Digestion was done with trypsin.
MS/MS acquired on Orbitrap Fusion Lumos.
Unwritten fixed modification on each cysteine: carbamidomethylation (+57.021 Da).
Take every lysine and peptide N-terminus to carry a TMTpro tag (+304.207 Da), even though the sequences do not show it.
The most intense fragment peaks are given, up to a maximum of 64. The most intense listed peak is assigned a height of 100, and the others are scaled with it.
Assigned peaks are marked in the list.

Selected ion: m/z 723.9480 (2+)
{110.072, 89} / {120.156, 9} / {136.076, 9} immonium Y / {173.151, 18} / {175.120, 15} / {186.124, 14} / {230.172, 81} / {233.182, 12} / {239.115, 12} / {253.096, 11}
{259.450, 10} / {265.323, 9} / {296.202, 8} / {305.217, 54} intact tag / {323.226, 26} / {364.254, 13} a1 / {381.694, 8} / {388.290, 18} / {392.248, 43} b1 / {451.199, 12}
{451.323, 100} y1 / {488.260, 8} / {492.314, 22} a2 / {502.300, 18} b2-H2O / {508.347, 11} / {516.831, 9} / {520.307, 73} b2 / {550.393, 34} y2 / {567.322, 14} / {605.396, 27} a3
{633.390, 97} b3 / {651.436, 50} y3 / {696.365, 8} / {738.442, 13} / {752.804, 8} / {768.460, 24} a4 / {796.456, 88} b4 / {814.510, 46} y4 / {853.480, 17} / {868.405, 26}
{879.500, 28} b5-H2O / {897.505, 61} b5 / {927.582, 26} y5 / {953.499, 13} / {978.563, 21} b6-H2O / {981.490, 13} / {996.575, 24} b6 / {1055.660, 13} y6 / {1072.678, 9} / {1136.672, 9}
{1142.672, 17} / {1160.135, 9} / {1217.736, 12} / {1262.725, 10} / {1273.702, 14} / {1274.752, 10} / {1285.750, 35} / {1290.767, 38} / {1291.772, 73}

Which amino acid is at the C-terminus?
Residue: lysine (K).

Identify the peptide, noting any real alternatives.
  SQLYTVK [99%]

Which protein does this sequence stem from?
Delta(14)-sterol reductase LBR (Lbr, Q3U9G9), residues 34 to 40.

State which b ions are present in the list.
b1, b2, b3, b4, b5 and b6.

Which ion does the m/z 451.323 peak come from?
m/z 451.323 = y1; the last residue (K), charge 1+.

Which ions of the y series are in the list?
y1, y2, y3, y4, y5 and y6.